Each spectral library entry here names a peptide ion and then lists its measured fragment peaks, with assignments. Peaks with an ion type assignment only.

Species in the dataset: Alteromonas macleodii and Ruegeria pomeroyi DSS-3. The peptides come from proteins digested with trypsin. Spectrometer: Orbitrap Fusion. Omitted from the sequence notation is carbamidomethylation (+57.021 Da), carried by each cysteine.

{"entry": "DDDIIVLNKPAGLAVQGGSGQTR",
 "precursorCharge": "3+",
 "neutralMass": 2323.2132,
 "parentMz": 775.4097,
 "peak_mz": [169.097,171.112,175.118,185.164,199.180,201.123,203.066,213.159,226.118,227.175,228.134,229.117,231.061,243.146,276.167,327.201,339.202,344.143,346.087,356.229,386.689,410.239,431.177,459.172,461.246,572.255,605.300,649.836,662.319,671.317,713.887,770.919,773.352,790.377,827.448,827.956,876.988,889.443,933.532,960.474,1130.586,1298.675],
 "intensity": [4,4,17,9,9,13,4,11,12,10,7,4,22,18,4,3,11,4,100,4,13,9,29,48,8,20,18,4,81,14,9,3,14,52,8,11,4,18,7,16,4,49],
 "ion": ["internal PA","internal GL","y1","internal IV-CO","internal II-CO","internal DI-CO","a2","internal IV","internal PAG","internal II","internal LN","internal DI","b2","internal NK","y2","internal VLN","internal PAGL","internal DDI","b3","internal LNK","y8-H2O^2+","internal PAGLA","a4","b4","y4","b5","y6","y14^2+","y7","b6","y15^2+","y16^2+","y8-NH3","y8","y17^2+","y17^2+ isotope","y18^2+","y9","y19^2+","y10","y12","y14"]}
How sure: 99%

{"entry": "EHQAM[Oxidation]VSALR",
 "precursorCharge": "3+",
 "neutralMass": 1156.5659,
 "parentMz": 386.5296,
 "peak_mz": [157.108,157.133,158.092,159.076,175.119,185.128,233.606,249.098,266.124,267.109,271.176,288.202,307.122,342.215,347.141,359.239,377.156,395.167,446.272,448.193,466.205,545.340,595.230,613.238],
 "intensity": [2,10,14,13,73,4,2,29,4,21,16,23,12,4,3,53,36,27,100,38,48,41,12,17],
 "ion": ["y1-H2O","internal AL-CO","y1-NH3","internal SA","y1","internal AL","b4^2+","b2-H2O","internal HQ","b2","y2-NH3","y2","b5^2+","y3-NH3","internal QAM[Oxidation]","y3","b3-H2O","b3","y4","b4-H2O","b4","y5","b5-H2O","b5"]}
How sure: 99%